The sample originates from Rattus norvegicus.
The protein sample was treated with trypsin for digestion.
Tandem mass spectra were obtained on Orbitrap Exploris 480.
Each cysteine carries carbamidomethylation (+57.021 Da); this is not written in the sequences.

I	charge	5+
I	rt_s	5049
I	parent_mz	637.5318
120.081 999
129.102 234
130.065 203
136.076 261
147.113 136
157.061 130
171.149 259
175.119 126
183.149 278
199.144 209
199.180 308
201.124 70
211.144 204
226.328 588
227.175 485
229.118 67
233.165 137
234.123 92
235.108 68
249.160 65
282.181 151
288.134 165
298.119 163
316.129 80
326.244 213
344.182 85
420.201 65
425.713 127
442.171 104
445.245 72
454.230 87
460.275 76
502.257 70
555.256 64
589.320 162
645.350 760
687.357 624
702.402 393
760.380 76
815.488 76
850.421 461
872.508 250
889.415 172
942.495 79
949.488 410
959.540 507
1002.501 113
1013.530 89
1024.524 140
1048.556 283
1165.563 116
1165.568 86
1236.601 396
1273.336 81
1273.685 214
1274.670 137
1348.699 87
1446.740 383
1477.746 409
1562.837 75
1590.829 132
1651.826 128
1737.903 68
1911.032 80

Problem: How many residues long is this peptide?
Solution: It has 27 residues.

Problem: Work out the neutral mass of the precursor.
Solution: With 1.00728 as the proton mass, (m/z − 1.00728) × 5 = 3182.623 Da.

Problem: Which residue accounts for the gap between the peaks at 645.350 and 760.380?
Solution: That is a gap of 115.030, so it matches aspartate (D) (residue mass 115.027).

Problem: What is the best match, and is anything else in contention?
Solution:
- VVSMDKNLHPLNELFPLAYIEDPKMNR - almost certain, 99%

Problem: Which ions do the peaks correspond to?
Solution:
m/z 120.08: Imm-F
m/z 136.08: Imm-Y
m/z 171.15: a2
m/z 175.12: y1
m/z 199.14: b2
m/z 282.18: PLA internal
m/z 420.20: y3
m/z 445.25: PLAY internal
m/z 454.23: PLNE internal
m/z 645.35: y5
m/z 760.38: y6
m/z 889.42: y7
m/z 1002.50: y8
m/z 1024.52: b9
m/z 1165.57: y9
m/z 1236.60: y10
m/z 1348.70: b12
m/z 1446.74: y12
m/z 1477.75: b13
m/z 1562.84: a14
m/z 1590.83: b14
m/z 1737.90: b15
Likely also present: EWSGLLEELAK (2+, m/z 637.84): y1 147.11, b2 316.13, y4 460.28, y5 589.32, y6 702.40, y7 815.49, y8 872.51, y9 959.54